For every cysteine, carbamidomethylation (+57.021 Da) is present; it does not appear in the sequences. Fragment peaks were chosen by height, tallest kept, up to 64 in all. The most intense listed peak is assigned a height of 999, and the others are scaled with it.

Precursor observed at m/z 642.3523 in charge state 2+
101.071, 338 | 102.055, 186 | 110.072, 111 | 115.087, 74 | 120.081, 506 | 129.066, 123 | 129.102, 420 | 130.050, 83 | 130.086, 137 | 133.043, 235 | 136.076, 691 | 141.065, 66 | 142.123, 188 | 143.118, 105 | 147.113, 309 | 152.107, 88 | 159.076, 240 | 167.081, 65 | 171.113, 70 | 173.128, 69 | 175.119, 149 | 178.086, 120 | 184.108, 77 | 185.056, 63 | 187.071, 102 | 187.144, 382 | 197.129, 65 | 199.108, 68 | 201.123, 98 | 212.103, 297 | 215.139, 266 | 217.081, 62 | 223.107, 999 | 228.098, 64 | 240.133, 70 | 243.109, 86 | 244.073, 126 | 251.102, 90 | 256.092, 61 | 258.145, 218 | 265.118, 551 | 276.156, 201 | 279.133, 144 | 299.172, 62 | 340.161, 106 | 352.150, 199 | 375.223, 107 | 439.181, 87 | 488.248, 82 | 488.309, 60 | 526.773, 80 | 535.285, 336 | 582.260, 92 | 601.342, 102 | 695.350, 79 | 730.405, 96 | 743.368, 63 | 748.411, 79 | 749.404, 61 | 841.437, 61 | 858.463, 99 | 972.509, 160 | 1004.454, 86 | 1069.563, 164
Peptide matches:
* LTPNQNQLVEK: 99%
Modifications: none; Elemental formula: C55H94N16O19; Monoisotopic mass: 1282.6881 Da; Mass error: +1.5 ppm; Explained intensity: 37%; Bond coverage: 8 of 10; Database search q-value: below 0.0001; Protein: Ryanodine receptor 1 (ryr1b, A0A8M6YTI2); Residues: 984-994; Observed mass: 1282.690 Da
Peak labels:
imm(Q)	101.071
imm(E)	102.055
y1-H2O	129.102
y1-NH3	130.086
y1	147.113
a2	187.144
b2-H2O	197.129
b2	215.139
y2-H2O	258.145
y2	276.156
PNQ internal	340.161
y3	375.223
y4	488.309
y9-NH3++	526.773
y9++	535.285
PNQNQ internal	582.260
PNQNQL internal	695.350
y6	730.405
y7-NH3	841.437
y7	858.463
y8	972.509
y9	1069.563

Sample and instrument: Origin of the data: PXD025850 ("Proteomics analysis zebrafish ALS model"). Source species: Danio rerio. Sample details: material: whole larvae; time: 6 days post fertilization. Protease used: trypsin. Analysis was carried out on Q Exactive.